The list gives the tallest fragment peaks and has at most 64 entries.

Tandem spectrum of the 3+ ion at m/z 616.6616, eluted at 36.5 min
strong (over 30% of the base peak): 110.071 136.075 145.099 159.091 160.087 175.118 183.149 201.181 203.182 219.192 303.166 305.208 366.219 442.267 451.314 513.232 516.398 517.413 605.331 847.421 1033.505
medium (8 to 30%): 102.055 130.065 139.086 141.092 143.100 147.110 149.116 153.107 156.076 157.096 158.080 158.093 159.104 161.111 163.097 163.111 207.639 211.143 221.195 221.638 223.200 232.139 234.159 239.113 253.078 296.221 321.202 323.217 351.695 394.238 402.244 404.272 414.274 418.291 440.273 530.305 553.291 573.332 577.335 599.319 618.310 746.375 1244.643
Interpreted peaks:
- 102.055: imm(E)
- 110.071: imm(H)
- 136.075: imm(Y)
- 158.093: y1-17
- 159.091: imm(W)
- 175.118: y1
- 221.638: b1(2+)
- 232.139: y2
- 303.166: b2(2+)
- 351.695: b3(2+)
- 402.244: y4
- 414.274: a1
- 442.267: b1
- 530.305: y5
- 577.335: a2
- 605.331: b2
- 746.375: y7
- 847.421: y8
- 1033.505: y9
Proposed peptides:
- [+304.2054]-HYPIWTSEQGIGR - almost certain
PTMs: an iTRAQ 8-plex tag on the N-terminus
Elemental formula: C77[13C]7H126N23[15N]O23
Theoretical neutral mass: 1846.9633 Da
Bonds covered: 10 of 12
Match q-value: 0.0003
Neutral mass: 1846.963 Da

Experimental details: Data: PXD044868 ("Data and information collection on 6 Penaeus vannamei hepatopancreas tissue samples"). Source organism: Penaeus vannamei. Sample conditions: material: hepatopancreas; treatment: white spot syndrome virus infection; time: 12 h post infection. Enzyme: trypsin. MS instrument: Q Exactive HF.